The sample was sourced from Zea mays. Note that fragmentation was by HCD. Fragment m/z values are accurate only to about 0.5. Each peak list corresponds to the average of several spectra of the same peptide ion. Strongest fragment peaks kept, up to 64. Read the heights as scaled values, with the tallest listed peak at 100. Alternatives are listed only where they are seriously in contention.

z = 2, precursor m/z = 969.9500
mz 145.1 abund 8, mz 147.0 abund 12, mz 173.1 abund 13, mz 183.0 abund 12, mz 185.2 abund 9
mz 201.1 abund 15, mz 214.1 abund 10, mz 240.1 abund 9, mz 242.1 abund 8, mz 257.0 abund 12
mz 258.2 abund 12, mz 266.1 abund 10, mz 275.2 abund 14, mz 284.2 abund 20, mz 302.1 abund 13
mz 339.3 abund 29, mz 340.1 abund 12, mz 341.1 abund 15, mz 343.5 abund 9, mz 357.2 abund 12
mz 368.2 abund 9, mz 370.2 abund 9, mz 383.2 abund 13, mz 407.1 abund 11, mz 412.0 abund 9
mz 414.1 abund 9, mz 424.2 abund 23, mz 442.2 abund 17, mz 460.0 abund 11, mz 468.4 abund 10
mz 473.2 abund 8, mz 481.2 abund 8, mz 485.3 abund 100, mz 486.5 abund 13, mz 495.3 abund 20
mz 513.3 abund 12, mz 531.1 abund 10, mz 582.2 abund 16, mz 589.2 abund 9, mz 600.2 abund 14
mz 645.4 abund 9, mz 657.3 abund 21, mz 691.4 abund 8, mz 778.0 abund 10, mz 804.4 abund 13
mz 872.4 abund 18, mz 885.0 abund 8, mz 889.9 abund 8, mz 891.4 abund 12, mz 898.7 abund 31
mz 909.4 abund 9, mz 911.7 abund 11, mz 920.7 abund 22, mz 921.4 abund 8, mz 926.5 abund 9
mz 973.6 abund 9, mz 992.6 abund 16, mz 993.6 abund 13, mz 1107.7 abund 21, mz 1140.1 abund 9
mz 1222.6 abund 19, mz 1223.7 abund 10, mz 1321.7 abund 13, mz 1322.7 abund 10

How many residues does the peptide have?
19 amino acid residues.

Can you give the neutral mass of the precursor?
The neutral mass is 1937.885 Da, from (m/z − 1.00728) × 2.

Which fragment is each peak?
y1 +K at 147.0 | y2 +Q at 275.2 | y4 +PI at 485.3 | y6 +GD at 657.3 | y7 +F at 804.4 | y8 +S at 891.4 | y9 +T at 992.6 | y10 +D at 1107.7 | y11 +D at 1222.6 | y12 +V at 1321.7 | b2 +EA at 201.1 | b3 +T at 302.1 | y3-H2O at 370.2 | b2-H2O at 183.0 | b3-H2O at 284.2 | b4-H2O at 341.1 | b5-H2O at 442.2 | b6-H2O at 513.3 | a2 at 173.1 | b7-H2O or y5 at 600.2 | y4 M+1 at 486.5 | y11 M+1 at 1223.7 | y12 M+1 at 1322.7

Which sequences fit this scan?
EATGTASVDDTSFGDPIQK (prob. 99%)

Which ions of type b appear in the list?
b2 and b3.

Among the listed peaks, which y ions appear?
y1, y2, y4, y6, y7, y8, y9, y10, y11 and y12.

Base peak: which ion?
The peak at m/z 485.3 belongs to y4, i.e. the last 4 residues (PIQK), charge 1+.